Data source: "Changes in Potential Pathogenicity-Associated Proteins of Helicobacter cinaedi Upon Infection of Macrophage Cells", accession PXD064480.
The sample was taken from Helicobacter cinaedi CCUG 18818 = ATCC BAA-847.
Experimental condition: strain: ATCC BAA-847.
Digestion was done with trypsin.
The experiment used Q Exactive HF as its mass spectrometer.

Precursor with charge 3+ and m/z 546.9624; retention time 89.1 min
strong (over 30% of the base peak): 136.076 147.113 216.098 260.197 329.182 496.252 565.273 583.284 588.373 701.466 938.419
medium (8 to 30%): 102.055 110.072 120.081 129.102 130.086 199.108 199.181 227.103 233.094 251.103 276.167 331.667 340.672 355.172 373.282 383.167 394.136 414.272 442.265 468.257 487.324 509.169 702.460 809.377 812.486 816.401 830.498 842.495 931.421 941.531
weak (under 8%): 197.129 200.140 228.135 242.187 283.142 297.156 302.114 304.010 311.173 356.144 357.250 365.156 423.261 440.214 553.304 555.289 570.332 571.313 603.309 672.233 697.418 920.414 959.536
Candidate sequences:
1. SGTHLSPEEITNIIK (99%)
Chemical formula: C71H119N19O25
Mass error: +1.8 ppm
Share of listed intensity explained: 69%
Bonds covered: 11 of 14
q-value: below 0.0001
Protein: Ferric uptake regulation protein (fur, A0AAI8MPE3)
Protein positions: 42-56
Annotated peaks:
- imm(E), 102.06
- imm(H), 110.07
- y1-H2O, 129.10
- y1-NH3, 130.09
- y1, 147.11
- int(PE-CO), 199.11
- int(NI-CO), 200.14
- int(TN), 216.10
- int(PE), 227.10
- int(NI), 228.14
- y2-H2O, 242.19
- y2, 260.20
- b6-H2O(2+), 283.14
- int(ITN-H2O), 311.17
- int(ITN), 329.18
- b7-H2O(2+), 331.67
- b7(2+), 340.67
- a4, 355.17
- int(PEE), 356.14
- b4-H2O, 365.16
- y3, 373.28
- b4, 383.17
- int(ITNI), 442.27
- a5, 468.26
- y4, 487.32
- b5, 496.25
- a6, 555.29
- b6-H2O, 565.27
- b6, 583.28
- y5, 588.37
- b8, 809.38
- y7-H2O, 812.49
- y7, 830.50
- b9-H2O, 920.41
- b9, 938.42
- y8-H2O, 941.53
- y8, 959.54
Apparently also in the isolation window: YDDMFYIK [z=2] - y3 423.26, y4 570.33, b5 672.23, y6 816.40, y7 931.42